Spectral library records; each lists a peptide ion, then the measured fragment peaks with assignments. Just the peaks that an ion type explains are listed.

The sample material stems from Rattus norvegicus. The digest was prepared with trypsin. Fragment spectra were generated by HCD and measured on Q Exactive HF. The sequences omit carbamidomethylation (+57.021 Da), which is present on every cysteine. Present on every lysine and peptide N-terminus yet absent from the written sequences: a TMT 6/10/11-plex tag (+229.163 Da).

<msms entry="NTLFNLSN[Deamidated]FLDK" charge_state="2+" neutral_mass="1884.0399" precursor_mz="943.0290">
<MZ>120.081 230.171 344.214 376.277 445.262 558.343 705.419 751.458 819.452 866.486 932.539 934.011 934.526 953.503 1019.581 1134.603 1180.639 1264.642 1509.781</MZ>
<y>752 755 182 999 187 179 169 816 230 255 186 167 257 178 143 438 127 188 151</y>
<ion>"immonium F" "cleaved tag" "b1" "y1" "b2" "b3" "b4" "y4" "b5" "y5" "b6" "precursor-H2O++" "precursor-NH3++" "y6" "b7" "b8" "y8" "b9-NH3" "b11"</ion>
</msms>
Assignment confidence: 99%